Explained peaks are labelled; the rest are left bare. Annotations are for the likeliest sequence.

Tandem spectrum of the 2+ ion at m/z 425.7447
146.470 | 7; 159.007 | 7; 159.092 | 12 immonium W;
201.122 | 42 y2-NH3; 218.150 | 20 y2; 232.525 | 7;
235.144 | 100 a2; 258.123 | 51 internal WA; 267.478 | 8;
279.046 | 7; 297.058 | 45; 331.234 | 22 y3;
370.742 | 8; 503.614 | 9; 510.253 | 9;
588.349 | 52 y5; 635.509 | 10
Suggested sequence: YVWAIAK
ID confidence: 90%
Molecular formula: C43H63N9O9
Precursor mass error: -0.0 ppm
Intensity explained: 72%
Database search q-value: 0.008
Protein: Histone-lysine N-methyltransferase (met-1, A4LBC2)
Protein positions: 1364-1370
Protein's organism: Caenorhabditis elegans
Residues whose order the peaks leave open: Y1-V2, W3-A4, A6-K7

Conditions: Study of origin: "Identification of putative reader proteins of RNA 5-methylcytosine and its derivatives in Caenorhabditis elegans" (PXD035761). Source species: Caenorhabditis elegans. Experimental condition: material: whole worm lysate, RNA bait pulldown; time: gravid adult; medium: NGM plates with E. coli HB101. The proteins had been digested by trypsin. For these measurements the instrument was Q Exactive. These are deconvoluted peaks, so an ion of higher charge, the precursor included, can appear at its 1+ m/z.